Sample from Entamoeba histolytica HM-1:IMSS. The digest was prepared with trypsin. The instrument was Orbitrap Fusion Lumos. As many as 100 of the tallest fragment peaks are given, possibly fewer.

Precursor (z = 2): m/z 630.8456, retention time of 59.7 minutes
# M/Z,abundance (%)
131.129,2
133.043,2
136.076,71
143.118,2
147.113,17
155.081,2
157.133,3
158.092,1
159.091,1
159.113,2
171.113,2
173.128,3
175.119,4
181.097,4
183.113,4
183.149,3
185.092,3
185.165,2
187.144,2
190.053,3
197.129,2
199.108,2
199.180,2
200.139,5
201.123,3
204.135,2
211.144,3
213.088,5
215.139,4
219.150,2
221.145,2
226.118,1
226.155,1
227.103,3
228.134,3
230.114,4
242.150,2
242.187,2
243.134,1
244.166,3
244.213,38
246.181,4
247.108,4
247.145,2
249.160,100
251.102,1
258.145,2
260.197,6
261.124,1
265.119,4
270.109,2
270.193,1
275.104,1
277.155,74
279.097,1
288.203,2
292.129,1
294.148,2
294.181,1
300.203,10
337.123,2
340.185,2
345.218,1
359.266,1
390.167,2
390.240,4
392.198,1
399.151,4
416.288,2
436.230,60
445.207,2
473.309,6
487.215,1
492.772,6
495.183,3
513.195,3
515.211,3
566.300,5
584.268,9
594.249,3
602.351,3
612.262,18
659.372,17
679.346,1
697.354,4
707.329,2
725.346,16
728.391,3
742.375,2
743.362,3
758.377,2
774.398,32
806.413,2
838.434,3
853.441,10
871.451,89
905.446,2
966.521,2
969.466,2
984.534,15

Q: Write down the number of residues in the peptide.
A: Residues: 12.

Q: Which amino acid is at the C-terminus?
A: Lysine, i.e. K.

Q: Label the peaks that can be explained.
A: [(147.113, "y1 +K"), (260.197, "y2 +I"), (359.266, "y3 +V"), (416.288, "y4 +G"), (473.309, "y5 +G"), (602.351, "y6 +E"), (659.372, "y7 +G"), (774.398, "y8 +N(deam)"), (871.451, "y9 +P"), (436.230, "y9++"), (984.534, "y10 +L"), (492.772, "y10++"), (277.155, "b2 +YI"), (390.240, "b3 +L"), (242.187, "y2-H2O"), (853.441, "y9-H2O"), (966.521, "y10-H2O"), (249.160, "a2"), (183.149, "internal LP-CO"), (185.092, "internal PN(deam)-CO"), (211.144, "internal LP"), (213.088, "internal PN(deam)"), (270.109, "internal PN(deam)G"), (399.151, "internal PN(deam)GE"), (513.195, "internal PN(deam)GEGG"), (136.076, "Y immonium")]

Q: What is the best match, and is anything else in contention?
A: YILPN(deam)GEGGVIK
Confidence in the match: 0.99

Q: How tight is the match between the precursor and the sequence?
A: Error +0.4 ppm vs. calculated m/z 630.8454.

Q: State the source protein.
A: Coatomer alpha subunit, putative (EHI_088090, A0A8U0WPY0), residues 531 to 542.